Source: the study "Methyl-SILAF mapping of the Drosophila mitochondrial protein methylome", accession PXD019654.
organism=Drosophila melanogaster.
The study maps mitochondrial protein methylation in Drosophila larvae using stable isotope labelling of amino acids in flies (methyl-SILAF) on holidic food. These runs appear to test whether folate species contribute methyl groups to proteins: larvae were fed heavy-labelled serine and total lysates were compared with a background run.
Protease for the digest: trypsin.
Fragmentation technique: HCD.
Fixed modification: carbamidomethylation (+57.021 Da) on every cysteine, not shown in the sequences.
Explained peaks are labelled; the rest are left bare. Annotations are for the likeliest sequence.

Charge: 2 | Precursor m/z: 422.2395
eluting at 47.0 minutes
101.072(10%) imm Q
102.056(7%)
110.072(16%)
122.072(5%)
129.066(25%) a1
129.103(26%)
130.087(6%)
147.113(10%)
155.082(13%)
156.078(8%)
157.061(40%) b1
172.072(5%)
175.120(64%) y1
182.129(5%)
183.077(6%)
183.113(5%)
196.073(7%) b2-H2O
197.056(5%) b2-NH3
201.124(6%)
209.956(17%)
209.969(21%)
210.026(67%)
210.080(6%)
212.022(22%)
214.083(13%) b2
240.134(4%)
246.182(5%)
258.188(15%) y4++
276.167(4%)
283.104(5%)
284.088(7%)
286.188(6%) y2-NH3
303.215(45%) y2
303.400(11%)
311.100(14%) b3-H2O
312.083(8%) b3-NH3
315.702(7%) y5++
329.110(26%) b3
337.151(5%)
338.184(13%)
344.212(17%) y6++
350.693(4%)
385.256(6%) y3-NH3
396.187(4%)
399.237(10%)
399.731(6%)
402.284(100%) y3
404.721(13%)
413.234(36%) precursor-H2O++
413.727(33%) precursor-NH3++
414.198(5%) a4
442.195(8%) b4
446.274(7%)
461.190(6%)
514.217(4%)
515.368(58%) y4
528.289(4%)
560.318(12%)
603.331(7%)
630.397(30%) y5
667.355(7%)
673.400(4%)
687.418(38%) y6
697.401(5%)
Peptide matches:
1) (fo)-QGDIVKR (prob. 0.85)
2) other (prob. 0.15)
Formula: C35H62N12O12; Theoretical neutral mass: 842.4610 Da; Matched intensity: 61%